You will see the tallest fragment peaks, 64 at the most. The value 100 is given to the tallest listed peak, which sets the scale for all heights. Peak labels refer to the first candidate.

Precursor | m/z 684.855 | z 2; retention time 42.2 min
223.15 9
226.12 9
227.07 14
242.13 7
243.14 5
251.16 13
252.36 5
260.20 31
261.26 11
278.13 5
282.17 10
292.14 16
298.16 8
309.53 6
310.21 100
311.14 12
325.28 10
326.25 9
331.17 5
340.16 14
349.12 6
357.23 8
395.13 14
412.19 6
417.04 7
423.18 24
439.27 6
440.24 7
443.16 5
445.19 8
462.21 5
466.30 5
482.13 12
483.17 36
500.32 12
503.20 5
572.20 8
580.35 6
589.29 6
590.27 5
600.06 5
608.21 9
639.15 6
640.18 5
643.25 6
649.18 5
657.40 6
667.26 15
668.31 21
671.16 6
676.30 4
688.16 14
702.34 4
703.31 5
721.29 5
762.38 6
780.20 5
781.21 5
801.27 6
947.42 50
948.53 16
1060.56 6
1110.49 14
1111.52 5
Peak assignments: 260.20 = y2 +IK, 589.29 = y5 +TID, 702.34 = y6 +L, 417.04 = b4, 667.26 = b6 +LH, 780.20 = b7 +L, 242.13 = y2-H2O, 357.23 = y3-H2O, 649.18 = b6-H2O, 762.38 = b7-H2O
Proposed sequence: DGEDLHLTIDIK (90%)
Elemental formula: C59H97N15O22
Calculated mass: 1367.6933 Da
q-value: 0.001
Species: Bacillus subtilis
Measured neutral mass: 1367.695 Da

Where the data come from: Origin (species): Bacillus subtilis subsp. subtilis NCIB 3610 = ATCC 6051 = DSM 10. The proteins underwent trypsin digestion. The spectra were recorded with HCD fragmentation. Fragment m/z values are accurate only to about 0.5.